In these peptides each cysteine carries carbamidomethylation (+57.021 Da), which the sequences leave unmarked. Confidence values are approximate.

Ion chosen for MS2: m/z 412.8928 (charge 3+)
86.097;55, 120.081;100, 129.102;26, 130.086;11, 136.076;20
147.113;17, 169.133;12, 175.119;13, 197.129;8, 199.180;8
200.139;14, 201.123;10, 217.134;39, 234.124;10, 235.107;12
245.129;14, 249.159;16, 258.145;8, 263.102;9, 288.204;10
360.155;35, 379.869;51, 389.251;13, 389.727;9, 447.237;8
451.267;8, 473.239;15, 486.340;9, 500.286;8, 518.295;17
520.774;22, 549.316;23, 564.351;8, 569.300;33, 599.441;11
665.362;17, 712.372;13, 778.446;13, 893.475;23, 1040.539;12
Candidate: VPFDLFENKK [0.99]
Elemental formula: C59H89N13O16
Mass error: +1.2 ppm
Intensity explained: 76%
Bond coverage: 8 of 9
From protein: Heat shock protein 83 (PSYICH_LOCUS6108, A0A9P0GD21)
Location: 334-343
Organism: Psylliodes chrysocephalus
Neutral mass: 1235.657 Da
Order not shown by the fragments: N8-K9
Matched peaks:
86.10	imm(L/I)
120.08	imm(F)
129.10	y1-18
130.09	y1-17
147.11	y1
169.13	a2
197.13	b2
217.13	internal-PF-28
235.11	internal-FD-28
245.13	internal-PF
263.10	internal-FD
360.16	internal-PFD
379.87	y9^3
389.25	y3
389.73	y6^2
447.24	y7^2
473.24	internal-PFDL
500.29	y4-18
518.30	y4
520.77	y8^2
569.30	y9^2
665.36	y5
778.45	y6
893.48	y7
1040.54	y8

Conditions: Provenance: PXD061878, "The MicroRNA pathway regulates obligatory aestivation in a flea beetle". Organism: Psylliodes chrysocephalus. Experimental condition: material: whole body, adult females (pool of 4). The digesting enzyme was trypsin. Run on Q Exactive, fragmented with HCD.